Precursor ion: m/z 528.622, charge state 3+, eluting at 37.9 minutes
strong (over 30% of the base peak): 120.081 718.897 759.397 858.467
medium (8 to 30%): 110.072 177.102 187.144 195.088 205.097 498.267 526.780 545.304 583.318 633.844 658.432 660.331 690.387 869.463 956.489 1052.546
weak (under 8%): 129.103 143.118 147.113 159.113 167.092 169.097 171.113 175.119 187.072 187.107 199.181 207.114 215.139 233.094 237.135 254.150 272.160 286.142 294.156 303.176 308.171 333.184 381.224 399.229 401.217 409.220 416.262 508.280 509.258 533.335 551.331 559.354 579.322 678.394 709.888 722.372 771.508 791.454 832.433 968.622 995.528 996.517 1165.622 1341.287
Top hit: FGLTLGHVVDEIQR
Est. probability: 0.99
Molecular formula: C71H114N20O21; Matched intensity: 80%; From protein: Peroxisomal bifunctional enzyme (EHHADH, Q08426); Species: Homo sapiens; Precursor neutral mass: 1582.844 Da; Order not shown by the fragments: none
What each peak is: 110.072 immonium H | 120.081 immonium F | 143.118 internal-GL-CO | 167.092 internal-GH-CO | 171.113 internal-GL | 175.119 y1 | 177.102 a2 | 187.144 internal-LT-CO | 195.088 internal-GH | 205.097 b2 | 215.139 internal-LT | 237.135 internal-HV | 254.150 internal-GLT-H2O | 272.160 internal-GLT | 294.156 internal-GHV | 303.176 y2 | 308.171 internal-LGH | 401.217 b4-H2O | 409.220 internal-TLGH | 416.262 y3 | 498.267 y8^2 | 526.780 y9^2 | 545.304 y4 | 583.318 y10^2 | 633.844 y11^2 | 660.331 y5 | 690.387 y12^2 | 709.888 y13-H2O^2 | 718.897 y13^2 | 759.397 y6 | 858.467 y7 | 995.528 y8 | 1052.546 y9 | 1165.622 y10

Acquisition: Origin (species): Homo sapiens. Precursors were fragmented using HCD.